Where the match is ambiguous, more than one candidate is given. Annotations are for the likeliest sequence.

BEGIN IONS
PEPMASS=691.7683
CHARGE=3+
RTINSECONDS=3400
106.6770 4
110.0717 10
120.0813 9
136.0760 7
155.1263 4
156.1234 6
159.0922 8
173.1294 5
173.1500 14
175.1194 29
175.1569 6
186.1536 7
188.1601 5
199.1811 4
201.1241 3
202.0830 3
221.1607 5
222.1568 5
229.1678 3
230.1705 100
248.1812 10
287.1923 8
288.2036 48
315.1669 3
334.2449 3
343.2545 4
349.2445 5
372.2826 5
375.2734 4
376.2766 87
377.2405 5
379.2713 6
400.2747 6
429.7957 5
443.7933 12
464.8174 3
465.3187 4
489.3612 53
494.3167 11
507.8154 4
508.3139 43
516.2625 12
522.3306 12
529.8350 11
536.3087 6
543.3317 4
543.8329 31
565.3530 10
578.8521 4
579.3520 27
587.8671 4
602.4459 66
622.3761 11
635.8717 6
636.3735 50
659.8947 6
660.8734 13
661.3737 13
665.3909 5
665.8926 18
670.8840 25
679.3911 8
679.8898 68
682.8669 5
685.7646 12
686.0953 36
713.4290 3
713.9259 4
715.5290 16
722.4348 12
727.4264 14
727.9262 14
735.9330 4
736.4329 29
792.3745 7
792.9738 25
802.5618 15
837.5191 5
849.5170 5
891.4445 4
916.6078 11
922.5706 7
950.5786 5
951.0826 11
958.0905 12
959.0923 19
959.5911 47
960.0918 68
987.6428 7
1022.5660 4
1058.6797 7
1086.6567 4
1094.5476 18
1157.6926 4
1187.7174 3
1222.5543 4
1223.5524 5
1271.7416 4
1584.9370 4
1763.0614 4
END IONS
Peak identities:
376.2766 → y1+ +K[TMT6plex]
489.3612 → y2+ +I
602.4459 → y3+ +L
715.5290 → y4+ +I
802.5618 → y5+ +S
916.6078 → y6+ +N
987.6428 → y7+ +A
1058.6797 → y8+ +A
1187.7174 → y9+ +E
837.5191 → y11++ +K[TMT6plex]E
287.1923 → b1+ +[TMT6plex]-G
400.2747 → b2+ +I
379.2713 → b3++ +K[TMT6plex]
443.7933 → b4++ +E
508.3139 → b5++ +E
1086.6567 → b6+ +A
543.8329 → b6++
1157.6926 → b7+ +A
579.3520 → b7++
1271.7416 → b8+ +N
636.3735 → b8++
679.8898 → b9++ +S
736.4329 → b10++ +I
1584.9370 → b11+ +L
792.9738 → b11++
849.5170 → b12++ +I
670.8840 → b9-H2O++
727.4264 → b10-H2O++
372.2826 → a2+
685.7646 → prec-H2O+++
686.0953 → prec-NH3+++
173.1294 → internal SI-CO
201.1241 → internal SI
202.0830 → internal NS
315.1669 → internal NSI
230.1705 → cleaved tag
727.9262 → b10-H2O++ iso1
Call: [TMT6plex]-GIK[TMT6plex]EEAANSILIK[TMT6plex], probability 99%
Mods: a TMT 6/10/11-plex tag on the N-terminus, a TMT 6/10/11-plex tag on K3 and a TMT 6/10/11-plex tag on K13
Chemical formula: C85[13C]12H168N19[15N]3O26
Monoisotopic mass: 2072.2814 Da
Precursor mass error: +0.8 ppm
Share of listed intensity explained: 57%
Bond coverage: 12 of 12
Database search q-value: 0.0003
Precursor neutral mass: 2072.283 Da
Order not fixed by the main ion series: none

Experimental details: Digestion protease: trypsin. MS/MS on Q Exactive, fragmentation by HCD.